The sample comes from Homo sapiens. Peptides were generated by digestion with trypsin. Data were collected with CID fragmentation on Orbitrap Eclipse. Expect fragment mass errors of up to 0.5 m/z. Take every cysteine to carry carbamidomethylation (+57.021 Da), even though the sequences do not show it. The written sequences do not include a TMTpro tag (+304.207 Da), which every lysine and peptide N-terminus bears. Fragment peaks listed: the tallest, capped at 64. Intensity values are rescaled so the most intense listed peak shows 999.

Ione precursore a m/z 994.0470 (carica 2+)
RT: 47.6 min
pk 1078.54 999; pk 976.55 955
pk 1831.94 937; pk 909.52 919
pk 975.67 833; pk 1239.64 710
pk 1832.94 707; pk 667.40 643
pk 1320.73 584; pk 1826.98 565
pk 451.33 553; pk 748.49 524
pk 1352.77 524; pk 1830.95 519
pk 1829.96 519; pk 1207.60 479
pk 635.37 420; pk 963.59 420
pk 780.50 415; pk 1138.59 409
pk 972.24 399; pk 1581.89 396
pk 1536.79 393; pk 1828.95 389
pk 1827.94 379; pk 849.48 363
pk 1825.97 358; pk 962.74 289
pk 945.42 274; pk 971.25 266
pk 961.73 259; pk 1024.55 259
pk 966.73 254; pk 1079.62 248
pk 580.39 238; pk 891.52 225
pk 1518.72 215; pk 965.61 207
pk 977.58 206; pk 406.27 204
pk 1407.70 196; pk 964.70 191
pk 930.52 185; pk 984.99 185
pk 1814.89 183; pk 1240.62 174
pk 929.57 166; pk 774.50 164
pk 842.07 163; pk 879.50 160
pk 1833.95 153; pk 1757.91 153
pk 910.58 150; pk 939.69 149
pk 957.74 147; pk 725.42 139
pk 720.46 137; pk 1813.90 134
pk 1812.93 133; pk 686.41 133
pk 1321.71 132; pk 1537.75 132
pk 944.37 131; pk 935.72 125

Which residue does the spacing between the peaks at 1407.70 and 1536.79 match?
Taking the difference yields 129.09, in agreement with glutamate (E), residue mass 129.04.

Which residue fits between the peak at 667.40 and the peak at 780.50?
The gap comes to 113.10. The residue that fits is leucine or isoleucine (L/I), residue mass 113.08.

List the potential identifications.
1) TTQLTNDELSEK, 0.99

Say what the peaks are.
b7 (1078.54), y5 (909.52), y8 (1239.64), y3 (667.40), b9 (1320.73), y1 (451.33), b4 (748.49), y9 (1352.77), b8 (1207.60), b3 (635.37), b6 (963.59), y4 (780.50), y7 (1138.59), y11 (1581.89), b11 (1536.79), b5 (849.48), y6 (1024.55), b7 isotope (1079.62), y2 (580.39), y5-H2O (891.52), b11-H2O (1518.72), b1 (406.27), b10 (1407.70), b6 isotope (964.70), precursor-H2O++ (984.99), y8 isotope (1240.62), y5 isotope (910.58), a4 (720.46), b9 isotope (1321.71), b11 isotope (1537.75)